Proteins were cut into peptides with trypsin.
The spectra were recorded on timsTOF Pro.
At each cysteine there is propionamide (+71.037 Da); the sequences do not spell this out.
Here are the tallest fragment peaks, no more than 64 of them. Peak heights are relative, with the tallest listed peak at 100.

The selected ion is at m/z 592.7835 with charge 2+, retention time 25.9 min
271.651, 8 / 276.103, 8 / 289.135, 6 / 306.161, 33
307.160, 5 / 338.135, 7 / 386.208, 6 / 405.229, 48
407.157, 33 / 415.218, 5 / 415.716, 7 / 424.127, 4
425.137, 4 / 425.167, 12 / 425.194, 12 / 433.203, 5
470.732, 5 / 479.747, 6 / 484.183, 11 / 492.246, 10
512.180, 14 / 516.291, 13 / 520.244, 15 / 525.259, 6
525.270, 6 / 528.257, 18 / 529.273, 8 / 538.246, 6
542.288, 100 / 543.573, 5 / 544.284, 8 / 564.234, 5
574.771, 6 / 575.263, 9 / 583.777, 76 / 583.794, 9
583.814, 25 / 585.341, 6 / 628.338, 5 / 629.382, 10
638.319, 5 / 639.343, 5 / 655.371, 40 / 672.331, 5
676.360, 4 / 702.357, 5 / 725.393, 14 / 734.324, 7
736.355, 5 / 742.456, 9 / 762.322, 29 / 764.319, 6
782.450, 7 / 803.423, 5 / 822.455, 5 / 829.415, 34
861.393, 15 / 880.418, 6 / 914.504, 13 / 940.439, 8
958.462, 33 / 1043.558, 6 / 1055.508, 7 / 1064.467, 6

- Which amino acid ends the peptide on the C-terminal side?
  Arginine (R).

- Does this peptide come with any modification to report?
  Negative.

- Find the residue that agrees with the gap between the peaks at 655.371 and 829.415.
  Difference 174.044, in line with cysteine (C) with propionamide (residue mass 174.046).

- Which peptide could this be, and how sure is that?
  EPECIHVMR
Conf.: 99%
Other candidates: n/a

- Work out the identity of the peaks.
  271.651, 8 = y4++ / 276.103, 8 = n/a / 289.135, 6 = y2-NH3+ / 306.161, 33 = y2+
307.160, 5 = n/a / 338.135, 7 = b3-H2O+ / 386.208, 6 = n/a / 405.229, 48 = y3+
407.157, 33 = n/a / 415.218, 5 = y6++ / 415.716, 7 = n/a / 424.127, 4 = n/a
425.137, 4 = n/a / 425.167, 12 = n/a / 425.194, 12 = int(CIH) / 433.203, 5 = n/a
470.732, 5 = y7-H2O++ / 479.747, 6 = n/a / 484.183, 11 = n/a / 492.246, 10 = n/a
512.180, 14 = b4-H2O+ / 516.291, 13 = n/a / 520.244, 15 = n/a / 525.259, 6 = y4-NH3+
525.270, 6 = n/a / 528.257, 18 = y8++ / 529.273, 8 = n/a / 538.246, 6 = n/a
542.288, 100 = y4+ / 543.573, 5 = n/a / 544.284, 8 = n/a / 564.234, 5 = n/a
574.771, 6 = n/a / 575.263, 9 = n/a / 583.777, 76 = prec-H2O++ / 583.794, 9 = n/a
583.814, 25 = n/a / 585.341, 6 = n/a / 628.338, 5 = n/a / 629.382, 10 = n/a
638.319, 5 = n/a / 639.343, 5 = n/a / 655.371, 40 = y5+ / 672.331, 5 = n/a
676.360, 4 = n/a / 702.357, 5 = n/a / 725.393, 14 = n/a / 734.324, 7 = n/a
736.355, 5 = n/a / 742.456, 9 = n/a / 762.322, 29 = b6-H2O+ / 764.319, 6 = n/a
782.450, 7 = n/a / 803.423, 5 = n/a / 822.455, 5 = n/a / 829.415, 34 = y6+
861.393, 15 = b7-H2O+ / 880.418, 6 = n/a / 914.504, 13 = n/a / 940.439, 8 = y7-H2O+
958.462, 33 = y7+ / 1043.558, 6 = n/a / 1055.508, 7 = y8+ / 1064.467, 6 = n/a

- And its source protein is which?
  Heat shock 70 kDa protein 12A (HSPA12A, O43301), residues 77 to 85.

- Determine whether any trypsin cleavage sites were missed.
  It has none.

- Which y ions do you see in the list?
  y2, y3, y4, y5, y6, y7 and y8.